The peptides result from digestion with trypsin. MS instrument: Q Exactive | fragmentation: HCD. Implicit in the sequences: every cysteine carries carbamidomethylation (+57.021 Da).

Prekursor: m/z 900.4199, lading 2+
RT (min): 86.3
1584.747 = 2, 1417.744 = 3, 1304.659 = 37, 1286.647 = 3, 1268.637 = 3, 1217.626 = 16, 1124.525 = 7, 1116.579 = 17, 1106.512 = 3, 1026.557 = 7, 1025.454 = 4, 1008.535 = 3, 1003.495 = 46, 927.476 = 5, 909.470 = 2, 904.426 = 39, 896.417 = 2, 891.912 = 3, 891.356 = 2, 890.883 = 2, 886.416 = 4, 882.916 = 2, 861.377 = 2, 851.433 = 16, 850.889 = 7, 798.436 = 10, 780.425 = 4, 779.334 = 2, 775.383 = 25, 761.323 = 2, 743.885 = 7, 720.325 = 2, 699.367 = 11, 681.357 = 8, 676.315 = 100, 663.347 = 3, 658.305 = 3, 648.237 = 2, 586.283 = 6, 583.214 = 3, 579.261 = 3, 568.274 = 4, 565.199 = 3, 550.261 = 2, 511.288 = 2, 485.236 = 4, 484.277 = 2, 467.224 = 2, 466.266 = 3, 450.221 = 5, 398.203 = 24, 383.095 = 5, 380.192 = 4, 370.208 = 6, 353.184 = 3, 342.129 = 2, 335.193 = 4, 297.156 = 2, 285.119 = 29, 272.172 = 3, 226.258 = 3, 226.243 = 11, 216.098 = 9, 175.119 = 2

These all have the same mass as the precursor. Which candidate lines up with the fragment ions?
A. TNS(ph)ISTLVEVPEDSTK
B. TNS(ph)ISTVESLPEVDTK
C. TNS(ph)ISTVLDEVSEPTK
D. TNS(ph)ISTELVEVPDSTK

The answer is A, TNS(ph)ISTLVEVPEDSTK. Matched b and y ion counts: 18 for A, 8 for B, 10 for C and 12 for D.

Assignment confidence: 0.99
Annotation:
  676.32 y6
  1003.50 y9
  904.43 y8
  1304.66 y12
  285.12 b3-H3PO4
  775.38 y7
  398.20 b4-H3PO4
  1116.58 y10
  1217.63 y11
  851.43 p-H3PO4^2
  699.37 b7-H3PO4
  798.44 b8-H3PO4
  216.10 b2
  1124.53 b10
  743.89 y14-H3PO4^2
  586.28 b6-H3PO4
  383.10 b3
  927.48 b9-H3PO4
  450.22 y4
  335.19 y3
  1025.45 b9
  886.42 y8-H2O
  485.24 b5-H3PO4
  583.21 b5
  565.20 b5-H2O
  1417.74 y13
  891.91 p-NH3^2
  1106.51 b10-H2O
  658.31 y6-H2O
  579.26 y5
  1286.65 y12-H2O
  779.33 b7-H2O
  342.13 internal PED
  1584.75 y14
  896.42 b8